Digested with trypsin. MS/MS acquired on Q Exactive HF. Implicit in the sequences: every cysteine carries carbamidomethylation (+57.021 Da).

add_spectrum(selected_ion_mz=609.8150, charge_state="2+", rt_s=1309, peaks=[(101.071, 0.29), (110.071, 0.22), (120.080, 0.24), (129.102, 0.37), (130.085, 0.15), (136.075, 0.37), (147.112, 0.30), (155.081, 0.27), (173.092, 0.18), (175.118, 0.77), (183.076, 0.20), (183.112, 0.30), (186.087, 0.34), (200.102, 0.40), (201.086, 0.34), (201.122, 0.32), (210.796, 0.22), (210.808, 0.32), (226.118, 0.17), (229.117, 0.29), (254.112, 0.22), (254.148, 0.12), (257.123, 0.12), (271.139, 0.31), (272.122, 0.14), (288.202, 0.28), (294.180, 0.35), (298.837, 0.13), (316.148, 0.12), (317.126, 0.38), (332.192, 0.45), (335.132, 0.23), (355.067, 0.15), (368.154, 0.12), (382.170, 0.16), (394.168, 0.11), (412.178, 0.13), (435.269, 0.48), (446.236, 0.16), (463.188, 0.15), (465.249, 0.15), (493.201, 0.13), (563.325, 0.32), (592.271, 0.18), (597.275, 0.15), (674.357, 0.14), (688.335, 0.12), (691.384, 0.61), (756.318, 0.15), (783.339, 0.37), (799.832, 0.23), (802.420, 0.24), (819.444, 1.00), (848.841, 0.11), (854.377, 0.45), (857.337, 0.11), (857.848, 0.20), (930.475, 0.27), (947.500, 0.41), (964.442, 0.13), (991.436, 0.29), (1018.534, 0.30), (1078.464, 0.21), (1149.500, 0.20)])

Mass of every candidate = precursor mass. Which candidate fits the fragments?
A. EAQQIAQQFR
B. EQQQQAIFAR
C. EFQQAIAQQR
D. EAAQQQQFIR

D (EAAQQQQFIR). A count of matched b and y ions gives 3 for A, 1 for B, 1 for C and 10 for D.

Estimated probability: 99%
Ion assignments: 101.071 = imm. Q | 120.080 = imm. F | 173.092 = a2 | 175.118 = y1 | 183.076 = b2-H2O | 201.086 = b2 | 254.112 = b3-H2O | 271.139 = int AAQ | 272.122 = b3 | 288.202 = y2 | 382.170 = b4-H2O | 435.269 = y3 | 563.325 = y4 | 674.357 = y5-NH3 | 691.384 = y5 | 802.420 = y6-NH3 | 819.444 = y6 | 930.475 = y7-NH3 | 947.500 = y7 | 1018.534 = y8